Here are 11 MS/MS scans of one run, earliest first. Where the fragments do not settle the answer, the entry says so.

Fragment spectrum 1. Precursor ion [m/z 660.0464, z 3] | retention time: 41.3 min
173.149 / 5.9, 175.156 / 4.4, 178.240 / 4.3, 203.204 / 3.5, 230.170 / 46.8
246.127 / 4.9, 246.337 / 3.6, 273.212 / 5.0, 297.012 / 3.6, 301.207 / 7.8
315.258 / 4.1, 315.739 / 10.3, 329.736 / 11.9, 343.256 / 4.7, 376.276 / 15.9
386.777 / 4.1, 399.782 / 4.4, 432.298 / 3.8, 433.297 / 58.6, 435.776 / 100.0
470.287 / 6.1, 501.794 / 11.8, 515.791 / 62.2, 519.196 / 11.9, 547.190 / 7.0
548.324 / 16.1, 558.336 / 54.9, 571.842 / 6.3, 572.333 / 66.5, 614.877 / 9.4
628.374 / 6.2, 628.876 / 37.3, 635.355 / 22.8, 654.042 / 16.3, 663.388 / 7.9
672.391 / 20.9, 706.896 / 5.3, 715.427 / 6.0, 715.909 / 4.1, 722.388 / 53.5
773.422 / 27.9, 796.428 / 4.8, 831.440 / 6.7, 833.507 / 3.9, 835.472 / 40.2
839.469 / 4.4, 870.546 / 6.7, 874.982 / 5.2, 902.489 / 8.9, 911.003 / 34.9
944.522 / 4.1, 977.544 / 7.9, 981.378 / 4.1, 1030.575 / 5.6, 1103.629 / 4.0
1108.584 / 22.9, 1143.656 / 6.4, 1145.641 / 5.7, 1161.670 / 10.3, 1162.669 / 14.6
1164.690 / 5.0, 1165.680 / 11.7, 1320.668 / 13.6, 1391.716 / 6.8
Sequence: (+229.16)-AK(+229.16)PDC(+57.02)IISSDGK(+229.16) - confident, 99%
Mods: a TMT 6/10/11-plex tag on the N-terminus, a TMT 6/10/11-plex tag on K2, carbamidomethylation on C5 and a TMT 6/10/11-plex tag on K12; Chemical formula: C77[13C]12H151N18[15N]3O26S; Cleavages seen: 10 of 11; Observed mass: 1977.117 Da
Fragment assignments: {"376.276": "y1", "433.297": "y2", "548.324": "y3", "635.355": "y4", "722.388": "y5", "835.472": "y6", "1108.584": "y8", "1320.668": "y10", "839.469": "y11 2+", "301.207": "b1", "329.736": "b2 2+", "870.546": "b4", "435.776": "b4 2+", "1030.575": "b5", "515.791": "b5 2+", "1143.656": "b6", "572.333": "b6 2+", "628.876": "b7 2+", "672.391": "b8 2+", "715.909": "b9 2+", "773.422": "b10 2+", "663.388": "b8-H2O 2+", "706.896": "b9-H2O 2+", "273.212": "a1", "654.042": "parent-H2O 3+", "230.170": "cleaved tag"}

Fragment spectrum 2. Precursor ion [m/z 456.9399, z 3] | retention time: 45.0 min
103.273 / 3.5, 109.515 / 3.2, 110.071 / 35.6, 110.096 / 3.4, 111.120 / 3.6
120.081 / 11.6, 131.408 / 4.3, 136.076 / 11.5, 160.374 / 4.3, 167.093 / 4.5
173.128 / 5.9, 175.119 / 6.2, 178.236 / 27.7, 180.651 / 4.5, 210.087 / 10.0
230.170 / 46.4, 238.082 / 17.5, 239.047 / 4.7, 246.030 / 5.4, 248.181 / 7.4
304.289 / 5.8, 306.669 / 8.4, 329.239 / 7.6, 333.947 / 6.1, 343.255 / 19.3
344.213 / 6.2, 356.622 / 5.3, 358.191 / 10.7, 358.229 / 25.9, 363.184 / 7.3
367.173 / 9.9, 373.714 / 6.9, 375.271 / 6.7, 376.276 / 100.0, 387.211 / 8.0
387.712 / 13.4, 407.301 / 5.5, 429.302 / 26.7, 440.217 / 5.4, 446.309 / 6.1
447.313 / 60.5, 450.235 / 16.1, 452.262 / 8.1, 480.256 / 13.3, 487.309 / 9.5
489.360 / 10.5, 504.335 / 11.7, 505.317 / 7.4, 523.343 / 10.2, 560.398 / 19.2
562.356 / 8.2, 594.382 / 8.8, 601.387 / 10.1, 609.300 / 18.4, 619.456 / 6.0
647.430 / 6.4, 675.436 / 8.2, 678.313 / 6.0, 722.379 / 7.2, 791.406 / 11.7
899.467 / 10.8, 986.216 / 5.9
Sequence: TGAHLELSLAK(+229.16) - confident, 99%
Mods: a TMT 6/10/11-plex tag on K11; Chemical formula: C58[13C]4H106N15[15N]O18; Cleavages seen: 7 of 10; Observed mass: 1367.798 Da
Fragment assignments: {"376.276": "y1", "447.313": "y2", "560.398": "y3", "647.430": "y4", "367.173": "b4", "480.256": "b5", "609.300": "b6", "722.379": "b7", "429.302": "y2-H2O", "791.406": "b8-H2O", "452.262": "a5", "110.071": "imm. H", "230.170": "cleaved tag"}

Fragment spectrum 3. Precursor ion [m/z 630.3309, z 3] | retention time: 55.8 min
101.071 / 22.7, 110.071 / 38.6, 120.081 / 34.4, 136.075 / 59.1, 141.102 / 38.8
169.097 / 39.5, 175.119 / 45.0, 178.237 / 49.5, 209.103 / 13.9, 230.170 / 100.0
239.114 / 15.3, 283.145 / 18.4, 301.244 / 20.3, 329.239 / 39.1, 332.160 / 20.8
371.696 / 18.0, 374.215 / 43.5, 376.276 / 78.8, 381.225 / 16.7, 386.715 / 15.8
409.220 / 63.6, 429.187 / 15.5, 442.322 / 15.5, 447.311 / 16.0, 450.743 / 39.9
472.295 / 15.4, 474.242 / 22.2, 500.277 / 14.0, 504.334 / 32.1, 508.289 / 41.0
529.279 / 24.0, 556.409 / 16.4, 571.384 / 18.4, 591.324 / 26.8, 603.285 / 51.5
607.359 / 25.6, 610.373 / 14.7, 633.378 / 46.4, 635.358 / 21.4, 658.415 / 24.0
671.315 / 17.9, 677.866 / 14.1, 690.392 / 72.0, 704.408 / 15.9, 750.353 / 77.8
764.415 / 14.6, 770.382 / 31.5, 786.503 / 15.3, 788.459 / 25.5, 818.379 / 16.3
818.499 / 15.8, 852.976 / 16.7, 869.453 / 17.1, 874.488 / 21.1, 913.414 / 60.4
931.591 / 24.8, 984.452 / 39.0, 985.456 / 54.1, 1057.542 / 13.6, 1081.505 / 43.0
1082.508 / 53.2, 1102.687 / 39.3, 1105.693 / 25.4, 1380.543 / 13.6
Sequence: LEYHQVVQQMEQK(+229.16) - fairly confident, 95%
Mods: a TMT 6/10/11-plex tag on K13; Chemical formula: C80[13C]4H134N21[15N]O25S; Cleavages seen: 7 of 12; Observed mass: 1887.971 Da
Fragment assignments: {"376.276": "y1", "504.334": "y2", "633.378": "y3", "764.415": "y4", "671.315": "b5", "770.382": "b6", "869.453": "b7", "101.071": "imm. Q", "110.071": "imm. H", "136.075": "imm. Y", "230.170": "cleaved tag"}

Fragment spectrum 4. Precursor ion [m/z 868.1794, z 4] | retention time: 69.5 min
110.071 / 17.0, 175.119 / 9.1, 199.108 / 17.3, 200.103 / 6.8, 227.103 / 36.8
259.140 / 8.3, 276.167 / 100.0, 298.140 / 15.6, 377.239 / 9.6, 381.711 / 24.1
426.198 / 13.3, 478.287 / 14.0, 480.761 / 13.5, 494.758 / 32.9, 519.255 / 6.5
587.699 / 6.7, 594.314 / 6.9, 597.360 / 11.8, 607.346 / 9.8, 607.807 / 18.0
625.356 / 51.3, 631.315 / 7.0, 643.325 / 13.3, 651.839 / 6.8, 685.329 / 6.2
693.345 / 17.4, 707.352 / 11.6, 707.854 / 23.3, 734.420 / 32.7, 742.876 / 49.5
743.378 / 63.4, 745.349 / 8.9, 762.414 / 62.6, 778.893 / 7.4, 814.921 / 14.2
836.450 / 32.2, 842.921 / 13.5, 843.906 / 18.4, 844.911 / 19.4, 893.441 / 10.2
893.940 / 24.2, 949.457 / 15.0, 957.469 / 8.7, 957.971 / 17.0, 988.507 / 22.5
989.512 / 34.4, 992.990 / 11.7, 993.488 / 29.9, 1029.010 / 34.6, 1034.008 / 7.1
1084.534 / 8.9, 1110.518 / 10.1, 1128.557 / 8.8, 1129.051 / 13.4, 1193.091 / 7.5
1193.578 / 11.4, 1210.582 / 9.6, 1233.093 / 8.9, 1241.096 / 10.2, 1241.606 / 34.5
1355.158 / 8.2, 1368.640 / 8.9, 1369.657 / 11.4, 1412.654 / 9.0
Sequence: (+229.16)-FTFHPEPEAQAAQVSDVPATSQRPEQDTR as its M+1 isotope - leaning, 70%; else (+229.16)-FTFHPEPEAQ(+0.98)AAQVSDVPATSQRPEQDTR - doubtful, 15%
Observed mass: 3468.688 Da (M+1 peak)
Fragment assignments (best match): {"175.119": "y1", "276.167": "y2", "519.255": "y4", "745.349": "y6", "693.345": "y12 2+", "843.906": "y15 2+", "893.441": "y16 2+", "957.469": "y17 2+", "1241.096": "y23 2+", "377.239": "b1", "478.287": "b2", "625.356": "b3", "762.414": "b4", "381.711": "b4 2+", "988.507": "b6", "494.758": "b6 2+", "607.807": "b8 2+", "643.325": "b9 2+", "707.352": "b10 2+", "742.876": "b11 2+", "992.990": "b16 2+", "259.140": "y2-NH3", "1368.640": "y12-NH3", "607.346": "b3-H2O", "1034.008": "b17-NH3 2+", "597.360": "a3", "734.420": "a4", "199.108": "internal-PE-CO", "200.103": "internal-AQ", "227.103": "internal-PE", "298.140": "internal-PEA", "426.198": "internal-PEAQ", "110.071": "imm. H", "707.854": "b10 2+ M+1", "743.378": "b11 2+ M+1", "893.940": "y16 2+ M+1", "957.971": "y17 2+ M+1", "989.512": "b6 M+1", "993.488": "b16 2+ M+1", "1241.606": "y23 2+ M+1"}

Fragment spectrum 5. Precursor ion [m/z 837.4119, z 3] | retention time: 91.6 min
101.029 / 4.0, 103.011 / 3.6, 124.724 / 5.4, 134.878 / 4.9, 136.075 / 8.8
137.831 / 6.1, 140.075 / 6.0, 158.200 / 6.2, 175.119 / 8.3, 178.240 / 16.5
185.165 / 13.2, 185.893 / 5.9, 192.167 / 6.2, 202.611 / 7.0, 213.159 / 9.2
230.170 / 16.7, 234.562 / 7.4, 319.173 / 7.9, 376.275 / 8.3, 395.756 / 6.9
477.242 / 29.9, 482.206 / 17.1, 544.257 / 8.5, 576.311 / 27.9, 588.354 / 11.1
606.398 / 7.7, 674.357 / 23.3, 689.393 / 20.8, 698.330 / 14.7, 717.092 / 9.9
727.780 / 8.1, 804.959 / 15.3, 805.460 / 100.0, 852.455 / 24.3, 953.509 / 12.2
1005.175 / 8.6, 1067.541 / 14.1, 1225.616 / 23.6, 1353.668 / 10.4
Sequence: (+229.16)-GC(+57.02)NPGPMTLQGTNTYLVGTGSR - fairly confident, 90%
Mods: a TMT 6/10/11-plex tag on the N-terminus and carbamidomethylation on C2; Chemical formula: C102[13C]4H173N30[15N]O35S2; Cleavages seen: 10 of 21; Observed mass: 2509.214 Da
Fragment assignments: {"175.119": "y1", "319.173": "y3", "477.242": "y5", "576.311": "y6", "689.393": "y7", "852.455": "y8", "953.509": "y9", "1067.541": "y10", "1225.616": "y12", "1353.668": "y13", "136.075": "imm. Y", "230.170": "cleaved tag"}

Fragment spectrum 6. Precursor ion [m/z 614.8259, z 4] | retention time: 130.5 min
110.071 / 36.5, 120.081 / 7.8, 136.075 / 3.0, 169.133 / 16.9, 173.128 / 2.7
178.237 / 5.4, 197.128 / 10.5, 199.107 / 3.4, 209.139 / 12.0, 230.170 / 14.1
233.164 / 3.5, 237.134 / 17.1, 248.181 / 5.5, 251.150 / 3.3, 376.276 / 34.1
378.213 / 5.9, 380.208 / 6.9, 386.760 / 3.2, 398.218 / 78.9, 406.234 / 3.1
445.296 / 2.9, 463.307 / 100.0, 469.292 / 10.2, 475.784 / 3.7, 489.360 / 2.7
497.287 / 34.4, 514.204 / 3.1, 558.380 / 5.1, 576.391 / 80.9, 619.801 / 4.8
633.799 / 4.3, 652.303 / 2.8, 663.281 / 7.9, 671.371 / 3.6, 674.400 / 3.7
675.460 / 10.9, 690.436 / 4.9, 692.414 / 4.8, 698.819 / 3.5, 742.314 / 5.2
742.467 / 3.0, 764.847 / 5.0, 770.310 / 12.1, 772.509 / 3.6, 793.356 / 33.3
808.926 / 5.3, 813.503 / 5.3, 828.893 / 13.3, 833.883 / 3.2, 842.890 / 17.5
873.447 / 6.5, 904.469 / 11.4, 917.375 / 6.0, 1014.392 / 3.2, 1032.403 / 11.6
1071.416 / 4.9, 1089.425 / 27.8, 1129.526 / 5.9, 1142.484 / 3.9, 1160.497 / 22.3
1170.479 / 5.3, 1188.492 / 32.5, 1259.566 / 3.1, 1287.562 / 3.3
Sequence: FLHVPDTFDGHFDGVPVLSK(+229.16) - confident, 99%
Mods: a TMT 6/10/11-plex tag on K20; Chemical formula: C113[13C]4H171N26[15N]O31; Cleavages seen: 11 of 19; Observed mass: 2455.274 Da
Fragment assignments: {"376.276": "y1", "463.307": "y2", "576.391": "y3", "675.460": "y4", "772.509": "y5", "386.760": "y5 2+", "398.218": "b3", "497.287": "b4", "1129.526": "b10", "633.799": "b11 2+", "764.847": "b13 2+", "793.356": "b14 2+", "842.890": "b15 2+", "445.296": "y2-H2O", "558.380": "y3-H2O", "380.208": "b3-H2O", "833.883": "b15-H2O 2+", "233.164": "a2", "469.292": "a4", "169.133": "internal-VP-CO", "197.128": "internal-VP", "209.139": "internal-HV-CO", "237.134": "internal-HV", "251.150": "internal-LH", "110.071": "imm. H", "120.081": "imm. F", "230.170": "cleaved tag"}

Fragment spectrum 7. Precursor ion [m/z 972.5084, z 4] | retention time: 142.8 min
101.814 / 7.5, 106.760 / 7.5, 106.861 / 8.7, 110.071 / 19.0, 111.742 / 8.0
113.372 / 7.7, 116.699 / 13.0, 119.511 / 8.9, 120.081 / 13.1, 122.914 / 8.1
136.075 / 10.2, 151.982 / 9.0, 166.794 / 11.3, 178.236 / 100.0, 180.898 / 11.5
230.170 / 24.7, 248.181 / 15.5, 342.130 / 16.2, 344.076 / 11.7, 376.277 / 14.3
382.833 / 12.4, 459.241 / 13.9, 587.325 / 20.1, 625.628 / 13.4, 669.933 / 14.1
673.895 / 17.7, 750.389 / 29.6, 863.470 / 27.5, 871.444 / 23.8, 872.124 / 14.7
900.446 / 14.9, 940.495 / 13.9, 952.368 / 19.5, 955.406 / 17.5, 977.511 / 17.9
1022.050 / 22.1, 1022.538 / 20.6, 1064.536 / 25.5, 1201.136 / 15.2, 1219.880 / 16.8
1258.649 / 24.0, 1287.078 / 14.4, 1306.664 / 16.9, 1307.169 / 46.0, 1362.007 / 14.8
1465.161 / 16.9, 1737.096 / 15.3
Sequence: (+229.16)-LDEYLNSPLPDEIDENSMEDIK(+229.16)FSTRK(+229.16) as its M+1 isotope - fairly confident, 90%
Mods: a TMT 6/10/11-plex tag on the N-terminus, a TMT 6/10/11-plex tag on K22 and a TMT 6/10/11-plex tag on K27; Chemical formula: C162[13C]12H276N37[15N]3O57S; Cleavages seen: 8 of 26; Observed mass: 3886.004 Da (M+1 peak)
Fragment assignments: {"376.277": "y1", "1022.050": "y13 2+", "1306.664": "y18 2+", "871.444": "y18 3+", "587.325": "b3", "750.389": "b4", "863.470": "b5", "977.511": "b6", "1064.536": "b7", "342.130": "internal-PDE", "120.081": "imm. F", "136.075": "imm. Y", "230.170": "cleaved tag", "1307.169": "y18 2+ M+1"}

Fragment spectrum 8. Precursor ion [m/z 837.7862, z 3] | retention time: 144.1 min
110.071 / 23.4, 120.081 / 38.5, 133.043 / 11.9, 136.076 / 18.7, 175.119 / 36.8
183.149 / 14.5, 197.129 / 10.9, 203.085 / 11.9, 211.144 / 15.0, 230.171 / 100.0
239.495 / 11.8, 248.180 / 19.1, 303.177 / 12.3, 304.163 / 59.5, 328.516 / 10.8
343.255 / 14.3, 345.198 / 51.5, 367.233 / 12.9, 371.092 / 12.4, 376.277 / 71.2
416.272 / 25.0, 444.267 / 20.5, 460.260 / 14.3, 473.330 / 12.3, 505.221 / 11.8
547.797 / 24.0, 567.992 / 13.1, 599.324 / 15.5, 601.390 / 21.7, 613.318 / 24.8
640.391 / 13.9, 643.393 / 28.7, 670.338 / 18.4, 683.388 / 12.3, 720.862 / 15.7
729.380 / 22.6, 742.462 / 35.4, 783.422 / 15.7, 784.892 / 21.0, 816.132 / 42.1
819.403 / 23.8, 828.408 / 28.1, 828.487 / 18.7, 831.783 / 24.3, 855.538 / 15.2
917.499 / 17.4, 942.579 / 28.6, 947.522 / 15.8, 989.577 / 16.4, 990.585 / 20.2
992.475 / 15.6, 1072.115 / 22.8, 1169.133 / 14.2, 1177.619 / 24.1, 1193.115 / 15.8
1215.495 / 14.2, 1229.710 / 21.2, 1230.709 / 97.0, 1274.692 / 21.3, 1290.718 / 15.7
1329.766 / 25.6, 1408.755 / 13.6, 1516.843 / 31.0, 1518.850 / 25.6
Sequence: (+229.16)-ADREVFFMNTQSIVQLVQR as its M+1 isotope - fairly confident, 95%
Mods: a TMT 6/10/11-plex tag on the N-terminus; Chemical formula: C108[13C]4H181N30[15N]O32S; Cleavages seen: 11 of 18; Observed mass: 2510.337 Da (M+1 peak)
Fragment assignments: {"175.119": "y1", "303.177": "y2", "643.393": "y5", "742.462": "y6", "855.538": "y7", "942.579": "y8", "947.522": "b6", "547.797": "b7 2+", "613.318": "b8 2+", "670.338": "b9 2+", "720.862": "b10 2+", "784.892": "b11 2+", "828.408": "b12 2+", "783.422": "b5-NH3", "819.403": "b12-H2O 2+", "831.783": "parent-NH3 3+", "120.081": "imm. F", "230.171": "cleaved tag"}

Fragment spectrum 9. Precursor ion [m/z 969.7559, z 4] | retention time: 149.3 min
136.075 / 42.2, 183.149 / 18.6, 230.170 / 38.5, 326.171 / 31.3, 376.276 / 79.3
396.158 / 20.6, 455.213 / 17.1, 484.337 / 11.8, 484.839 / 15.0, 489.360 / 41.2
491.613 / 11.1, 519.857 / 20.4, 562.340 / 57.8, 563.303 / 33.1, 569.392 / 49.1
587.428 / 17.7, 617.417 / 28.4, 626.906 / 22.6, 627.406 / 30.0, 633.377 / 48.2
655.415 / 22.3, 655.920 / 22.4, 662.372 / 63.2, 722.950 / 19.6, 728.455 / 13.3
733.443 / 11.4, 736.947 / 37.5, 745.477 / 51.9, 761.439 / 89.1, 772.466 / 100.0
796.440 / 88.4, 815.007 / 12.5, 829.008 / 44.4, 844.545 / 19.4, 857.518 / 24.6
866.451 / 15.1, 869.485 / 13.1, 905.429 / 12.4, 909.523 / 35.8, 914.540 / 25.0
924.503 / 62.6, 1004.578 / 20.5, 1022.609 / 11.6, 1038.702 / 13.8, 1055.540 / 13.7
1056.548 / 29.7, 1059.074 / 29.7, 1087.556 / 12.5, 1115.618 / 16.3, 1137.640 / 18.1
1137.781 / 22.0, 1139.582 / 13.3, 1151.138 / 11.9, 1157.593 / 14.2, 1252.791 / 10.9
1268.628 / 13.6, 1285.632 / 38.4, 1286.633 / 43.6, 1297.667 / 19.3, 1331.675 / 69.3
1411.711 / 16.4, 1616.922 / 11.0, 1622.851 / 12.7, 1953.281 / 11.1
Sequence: (+229.16)-K(+229.16)PVIAAVN(+0.98)GYALGGGC(+57.02)ELAM(+15.99)MC(+57.02)DIIYAGEK(+229.16) - tentative, 50%; else (+229.16)-K(+229.16)PVIAAVN(+0.98)GYALGGGC(+57.02)ELAMM(+15.99)C(+57.02)DIIYAGEK(+229.16) - tentative, 45%
Observed mass: 3874.994 Da
Fragment assignments (best match): {"376.276": "y1", "562.340": "y3", "633.377": "y4", "796.440": "y5", "909.523": "y6", "1022.609": "y7", "1137.640": "y8", "1297.667": "y9", "587.428": "b1", "484.337": "b5 2+", "1038.702": "b6", "519.857": "b6 2+", "1137.781": "b7", "569.392": "b7 2+", "1252.791": "b8", "626.906": "b8 2+", "655.415": "b9 2+", "736.947": "b10 2+", "772.466": "b11 2+", "829.008": "b12 2+", "857.518": "b13 2+", "914.540": "b15 2+", "1059.074": "b17 2+", "1115.618": "b18 2+", "1151.138": "b19 2+", "136.075": "imm. Y", "230.170": "cleaved tag", "627.406": "b8 2+ M+1", "655.920": "b9 2+ M+1"}

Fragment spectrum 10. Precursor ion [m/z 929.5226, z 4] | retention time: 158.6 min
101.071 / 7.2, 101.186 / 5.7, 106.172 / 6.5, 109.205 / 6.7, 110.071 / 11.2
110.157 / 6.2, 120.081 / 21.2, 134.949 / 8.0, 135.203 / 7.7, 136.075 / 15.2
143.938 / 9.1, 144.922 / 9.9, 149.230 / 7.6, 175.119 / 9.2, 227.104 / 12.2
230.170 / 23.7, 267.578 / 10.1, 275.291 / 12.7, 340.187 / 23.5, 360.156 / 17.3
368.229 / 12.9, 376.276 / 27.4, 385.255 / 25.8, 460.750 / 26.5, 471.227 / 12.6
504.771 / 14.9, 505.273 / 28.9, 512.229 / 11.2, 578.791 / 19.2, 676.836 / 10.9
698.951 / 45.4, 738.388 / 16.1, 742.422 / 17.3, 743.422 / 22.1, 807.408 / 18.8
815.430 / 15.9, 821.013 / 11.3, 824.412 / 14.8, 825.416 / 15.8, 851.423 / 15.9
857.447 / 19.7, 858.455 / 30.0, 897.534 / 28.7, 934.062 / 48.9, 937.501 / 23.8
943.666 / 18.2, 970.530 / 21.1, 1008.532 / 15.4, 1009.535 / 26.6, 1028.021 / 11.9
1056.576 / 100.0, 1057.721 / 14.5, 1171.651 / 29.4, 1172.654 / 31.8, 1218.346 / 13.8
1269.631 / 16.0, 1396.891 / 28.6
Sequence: (+229.16)-ILDDEIQPDFYVAVPEIMPELNPLK(+229.16)K(+229.16) as its M+1 isotope - fairly confident, 90%
Mods: a TMT 6/10/11-plex tag on the N-terminus, a TMT 6/10/11-plex tag on K25 and a TMT 6/10/11-plex tag on K26; Chemical formula: C164[13C]12H280N33[15N]3O48S; Cleavages seen: 8 of 25; Observed mass: 3714.061 Da (M+1 peak)
Fragment assignments: {"376.276": "y1", "943.666": "y4", "1057.721": "y5", "1396.891": "y8", "698.951": "y8 2+", "821.013": "y10 2+", "934.062": "y12 2+", "815.430": "b5", "1056.576": "b7", "340.187": "internal-PEI", "360.156": "internal-PDF", "471.227": "internal-PEIM", "101.071": "imm. Q", "120.081": "imm. F", "136.075": "imm. Y", "230.170": "cleaved tag"}

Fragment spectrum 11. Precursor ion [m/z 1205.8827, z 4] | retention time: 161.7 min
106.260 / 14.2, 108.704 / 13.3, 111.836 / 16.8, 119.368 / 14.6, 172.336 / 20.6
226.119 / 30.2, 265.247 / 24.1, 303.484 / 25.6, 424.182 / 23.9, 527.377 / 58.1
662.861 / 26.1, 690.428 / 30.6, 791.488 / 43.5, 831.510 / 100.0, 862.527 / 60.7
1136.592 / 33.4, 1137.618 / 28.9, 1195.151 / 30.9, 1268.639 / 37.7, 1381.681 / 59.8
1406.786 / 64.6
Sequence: (+229.16)-LALYTAC(+57.02)GGMNPQEC(+57.02)LPVILDVGTENEDLLK(+229.16)DPLYIGLR as its M+1 isotope - tentative, 50%; else (+229.16)-LALYTAC(+57.02)GGMNPQEC(+57.02)LPVILDVGTEN(+0.98)EDLLK(+229.16)DPLYIGLR - doubtful, 5%
Observed mass: 4819.502 Da (M+1 peak)
Fragment assignments (best match): {"831.510": "y7", "1137.618": "y18 2+", "1195.151": "y19 2+", "527.377": "b3", "791.488": "b5", "862.527": "b6", "1136.592": "b9", "1381.681": "b11", "226.119": "internal-PQ"}

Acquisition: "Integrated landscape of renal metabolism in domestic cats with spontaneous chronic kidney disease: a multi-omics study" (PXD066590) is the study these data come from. Organism(s): Felis catus. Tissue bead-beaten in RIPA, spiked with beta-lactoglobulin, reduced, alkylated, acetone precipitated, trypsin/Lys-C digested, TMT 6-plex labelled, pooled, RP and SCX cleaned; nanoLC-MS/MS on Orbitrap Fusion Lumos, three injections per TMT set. Sample conditions: material: kidney medulla. The proteins had been digested by trypsin. Note that the instrument was Orbitrap Fusion Lumos.